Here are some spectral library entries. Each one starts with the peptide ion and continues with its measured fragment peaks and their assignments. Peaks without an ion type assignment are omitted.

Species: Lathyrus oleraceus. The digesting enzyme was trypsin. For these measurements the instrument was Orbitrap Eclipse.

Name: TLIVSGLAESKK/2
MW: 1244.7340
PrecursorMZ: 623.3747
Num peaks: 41
86.096 7 immonium L/I
129.102 5 y(1)-H2O
130.086 2 y(1)-NH3
147.113 2 y(1)
185.165 15 int(IV-CO)
187.144 96 a(2)
199.180 3 int(LI-CO)
213.160 6 int(IV)
215.139 70 b(2)
216.134 3 int(SK)
227.175 2 int(LI)
258.145 1 int(SGL)
275.208 3 y(2)
300.192 2 int(IVS)
328.223 36 b(3)
329.182 2 int(SGLA)
357.214 1 int(IVSG)
362.240 10 y(3)
399.296 2 a(4)
410.233 3 y(8)++
427.292 5 b(4)
459.767 6 y(9)++
473.270 1 y(4)-H2O
491.283 5 y(4)
496.316 1 b(5)-H2O
507.302 2 y(10)-H2O++
514.325 1 b(5)
516.309 25 y(10)++
562.320 10 y(5)
571.344 1 b(6)
572.851 4 y(11)++
614.368 3 precursor-H2O++
675.405 5 y(6)
714.418 1 y(7)-H2O
732.425 29 y(7)
801.447 3 y(8)-H2O
819.455 99 y(8)
900.513 4 y(9)-H2O
918.525 100 y(9)
1013.601 2 y(10)-H2O
1031.609 59 y(10)
Conf.: confident, 99%

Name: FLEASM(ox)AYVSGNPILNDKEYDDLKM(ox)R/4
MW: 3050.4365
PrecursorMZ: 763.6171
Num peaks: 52
120.081 40 immonium F
136.075 42 immonium Y
175.119 8 y(1)
219.079 6 int(M(ox)A)
233.165 71 a(2)
235.075 11 int(SM(ox))
259.105 6 int(SGN)
261.160 29 b(2)
306.112 15 int(ASM(ox))
377.148 6 int(ASM(ox)A)
390.204 16 b(3)
461.241 8 b(4)
499.336 9 y(4)-CH4SO
553.300 6 int(PILND)
563.335 10 y(4)
589.300 33 y(14)+++
607.296 6 y(9)++
664.815 6 y(10)++
675.336 7 y(17)+++
677.298 7 b(6)-H2O
678.362 10 y(5)
721.838 19 y(11)++
746.377 13 y(12)-CH4SO++
748.330 10 b(7)-H2O
766.344 37 b(7)
778.376 44 y(12)++
793.393 7 y(6)
834.919 15 y(13)++
851.447 32 y(14)-CH4SO++
874.938 9 y(14)-NH3++
883.446 100 y(14)++
911.401 8 b(8)-H2O
929.414 20 b(8)
936.982 8 y(16)-CH4SO++
940.468 18 y(15)++
956.463 14 y(7)
968.979 31 y(16)++
980.493 32 y(17)-CH4SO++
1003.484 8 y(17)-H2O++
1003.982 19 y(17)-NH3++
1012.494 95 y(17)++
1028.480 8 b(9)
1030.031 20 y(18)-CH4SO++
1053.521 18 y(18)-NH3++
1062.031 56 y(18)++
1085.501 12 y(8)
1143.560 21 y(19)++
1149.594 6 y(9)-CH4SO
1170.561 6 y(20)-NH3++
1179.078 15 y(20)++
1213.598 9 y(9)
1442.660 12 y(11)
Conf.: confident, 99%

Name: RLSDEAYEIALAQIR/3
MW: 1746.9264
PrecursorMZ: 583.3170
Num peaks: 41
102.054 3 immonium E
136.075 29 immonium Y
157.133 5 int(IA-CO)
158.091 1 y(1)-NH3
175.118 7 y(1)
185.128 4 int(IA)
200.102 1 int(AQ)
265.117 1 int(YE-CO)
271.176 3 y(2)-NH3
288.203 4 y(2)
293.113 7 int(YE)
300.696 1 y(5)++
313.187 2 int(LAQ)
399.234 1 y(3)-NH3
416.261 12 y(3)
418.201 4 b(7)++
470.272 1 y(4)-NH3
472.251 6 b(4)
482.722 8 b(8)++
487.299 46 y(4)
539.263 3 b(9)++
574.785 2 b(10)++
600.382 52 y(5)
601.293 15 b(5)
644.336 5 a(6)
654.319 1 b(6)-H2O
671.420 72 y(6)
672.330 54 b(6)
784.503 29 y(7)
807.398 9 a(7)
835.394 37 b(7)
895.533 3 y(8)-H2O
913.545 16 y(8)
936.440 12 a(8)
947.414 1 b(8)-NH3
964.435 100 b(8)
1049.524 2 a(9)
1076.601 2 y(9)
1077.520 9 b(9)
1120.563 3 a(10)
1148.557 14 b(10)
Conf.: confident, 99%

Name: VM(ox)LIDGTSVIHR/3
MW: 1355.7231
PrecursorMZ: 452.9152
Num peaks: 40
110.071 10 immonium H
156.593 5 y(2)++
158.093 5 y(1)-NH3
175.119 55 y(1)
183.113 16 b(2)-CH4SO
199.181 45 int(LI-CO)
213.135 10 y(3)++
219.114 10 a(2)
227.176 9 int(LI)
233.132 23 int(M(ox)L-CO)
247.112 34 b(2)
251.152 6 int(IH)
261.127 14 int(M(ox)L)
262.669 5 y(4)++
295.152 11 y(2)-NH3
306.185 9 y(5)++
312.179 50 y(2)
360.196 24 b(3)
374.212 14 int(M(ox)LI)
385.218 5 y(7)++
408.235 6 y(3)-NH3
425.262 90 y(3)
433.729 6 y(8)-H2O++
442.736 9 y(8)++
445.285 4 a(4)
473.280 7 b(4)
490.271 5 y(9)-H2O++
499.276 9 y(9)++
524.331 39 y(4)
581.326 5 b(6)-CH4SO
588.305 5 b(5)
594.336 5 y(5)-NH3
611.363 63 y(5)
712.412 9 y(6)
769.429 53 y(7)
866.445 16 y(8)-H2O
867.434 6 y(8)-NH3
884.457 100 y(8)
979.535 7 y(9)-H2O
997.540 23 y(9)
Conf.: confident, 99%

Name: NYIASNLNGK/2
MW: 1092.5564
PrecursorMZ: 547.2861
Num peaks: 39
84.081 4 immonium K-NH3
86.096 13 immonium L/I
87.055 2 a(1)
129.102 5 y(1)-H2O
130.086 2 y(1)-NH3
136.075 25 immonium Y
147.112 3 y(1)
185.130 1 int(IA)
186.123 1 y(2)-H2O
202.083 2 int(SN)
204.134 5 y(2)
228.134 1 int(NL)
249.160 5 int(YI-CO)
250.119 100 a(2)
261.087 3 b(2)-NH3
273.121 3 int(ASN)
277.154 1 int(YI)
278.114 29 b(2)
301.151 6 y(3)-NH3
315.165 2 int(SNL)
318.178 15 y(3)
373.188 2 b(3)-H2O
374.173 2 b(3)-NH3
386.204 4 int(IASN)
391.198 20 b(3)
414.236 2 y(4)-NH3
431.262 4 y(4)
528.279 2 y(5)-NH3
538.279 3 precursor-H2O++
545.303 6 y(5)
614.328 1 y(6)-H2O
615.311 3 y(6)-NH3
632.337 24 y(6)
685.363 4 y(7)-H2O
686.345 7 y(7)-NH3
703.373 69 y(7)
798.441 2 y(8)-H2O
799.430 5 y(8)-NH3
816.457 53 y(8)
Conf.: confident, 99%